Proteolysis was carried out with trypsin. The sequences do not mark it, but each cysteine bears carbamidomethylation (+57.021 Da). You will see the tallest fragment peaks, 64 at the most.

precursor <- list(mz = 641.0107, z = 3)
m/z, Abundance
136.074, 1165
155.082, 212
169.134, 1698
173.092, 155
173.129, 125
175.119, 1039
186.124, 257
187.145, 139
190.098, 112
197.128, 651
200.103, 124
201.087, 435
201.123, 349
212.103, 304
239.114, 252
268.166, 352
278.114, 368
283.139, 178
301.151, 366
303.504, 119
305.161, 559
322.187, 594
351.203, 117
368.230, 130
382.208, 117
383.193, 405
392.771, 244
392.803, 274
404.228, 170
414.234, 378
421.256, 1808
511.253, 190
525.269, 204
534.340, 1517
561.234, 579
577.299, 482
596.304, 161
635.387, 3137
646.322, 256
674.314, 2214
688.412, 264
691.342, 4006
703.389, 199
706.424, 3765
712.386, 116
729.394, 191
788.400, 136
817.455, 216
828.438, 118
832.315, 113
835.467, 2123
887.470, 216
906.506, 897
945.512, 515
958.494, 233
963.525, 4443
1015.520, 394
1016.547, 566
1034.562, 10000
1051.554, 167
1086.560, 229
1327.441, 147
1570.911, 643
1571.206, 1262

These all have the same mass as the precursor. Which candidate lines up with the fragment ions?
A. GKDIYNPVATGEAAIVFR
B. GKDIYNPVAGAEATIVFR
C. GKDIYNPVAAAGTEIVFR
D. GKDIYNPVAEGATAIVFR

B.

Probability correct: 0.99
Marked peaks: 1034.562 = y10+, 963.525 = y9+, 691.342 = b6+, 706.424 = y6+, 635.387 = y5+, 674.314 = b6-NH3+, 835.467 = y7+, 421.256 = y3+, 169.134 = int. PV-CO, 534.340 = y4+, 136.074 = imm. Y, 175.119 = y1+, 906.506 = y8+, 197.128 = int. PV, 322.187 = y2+, 1016.547 = y10-H2O+, 305.161 = y2-NH3+, 945.512 = y9-H2O+, 577.299 = b5+, 201.087 = int. AE, 1015.520 = b10+, 414.234 = b4+, 278.114 = int. YN, 301.151 = b3+, 268.166 = int. PVA, 212.103 = int. NP, 688.412 = y6-H2O+, 186.124 = b2+, 958.494 = b9+, 1086.560 = b11+, 887.470 = b8+, 817.455 = y7-H2O+, 155.082 = int. AT-H2O, 525.269 = int. PVAGAE, 283.139 = b3-H2O+, 404.228 = y3-NH3+, 173.092 = int. AT, 788.400 = b7+, 200.103 = int. AGA, 382.208 = int. NPVA